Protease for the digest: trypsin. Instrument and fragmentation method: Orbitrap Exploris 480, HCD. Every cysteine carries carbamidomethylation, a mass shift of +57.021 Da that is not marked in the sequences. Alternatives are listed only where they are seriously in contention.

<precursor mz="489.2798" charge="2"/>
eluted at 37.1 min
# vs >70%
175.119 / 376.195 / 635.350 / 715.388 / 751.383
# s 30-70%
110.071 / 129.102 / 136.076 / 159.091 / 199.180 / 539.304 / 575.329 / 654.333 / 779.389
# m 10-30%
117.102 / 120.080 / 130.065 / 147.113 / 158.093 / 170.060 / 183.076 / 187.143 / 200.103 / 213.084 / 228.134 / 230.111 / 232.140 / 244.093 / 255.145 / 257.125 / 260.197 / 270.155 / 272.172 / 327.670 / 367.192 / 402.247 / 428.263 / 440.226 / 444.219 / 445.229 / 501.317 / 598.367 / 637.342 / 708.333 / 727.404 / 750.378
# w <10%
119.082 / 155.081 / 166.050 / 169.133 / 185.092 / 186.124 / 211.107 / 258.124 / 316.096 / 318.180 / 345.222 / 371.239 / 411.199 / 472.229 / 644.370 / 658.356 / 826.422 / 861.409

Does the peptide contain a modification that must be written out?
No, none.

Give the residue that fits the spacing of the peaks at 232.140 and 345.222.
Gap 113.082: leucine or isoleucine (L/I), residue mass 113.084.

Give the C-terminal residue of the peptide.
That is arginine (R).

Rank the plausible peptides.
LLPDGHIGR (99%)

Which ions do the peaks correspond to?
175.119: y1 | 232.140: y2 | 345.222: y3 | 539.304: y5 | 270.155: y5++ | 654.333: y6 | 327.670: y6++ | 751.383: y7 | 376.195: y7++ | 158.093: y1-NH3 | 367.192: y7-H2O++ | 199.180: a2 | 110.071: imm(H)
Likely also present: SSVHPEAYPVVQR, 3+, precursor 490.26. Ions: 402.247: y3 | 411.199: b4 | 501.317: y4 | 598.367: y5 | 708.333: b7